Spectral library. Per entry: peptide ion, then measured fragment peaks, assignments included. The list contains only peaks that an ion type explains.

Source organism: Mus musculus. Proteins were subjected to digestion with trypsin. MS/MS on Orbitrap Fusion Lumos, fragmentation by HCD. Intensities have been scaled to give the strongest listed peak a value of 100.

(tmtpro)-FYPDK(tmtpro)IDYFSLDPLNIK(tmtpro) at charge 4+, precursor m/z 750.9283
120.081:29(immonium F) 136.076:24(immonium Y) 183.149:19(int PL-CO) 211.144:13(int PL) 213.087:5(int PD) 305.214:16(intact tag)
325.188:18(int PLN) 438.270:5(int PLNI) 444.796:13(y5^2) 451.320:100(y1) 452.283:16(b1) 564.404:30(y2)
615.347:26(b2) 630.368:38(b5^2) 678.447:48(y3) 686.911:19(b6^2) 744.424:92(b7^2) 791.530:8(y4)
825.955:39(b8^2) 827.426:9(b4) 888.581:13(y5) 899.492:14(b9^2) 934.003:20(b10-H2O^2) 943.010:17(b10^2)
999.546:7(b11^2) 1057.065:34(b12^2)
Chance of being right: 99%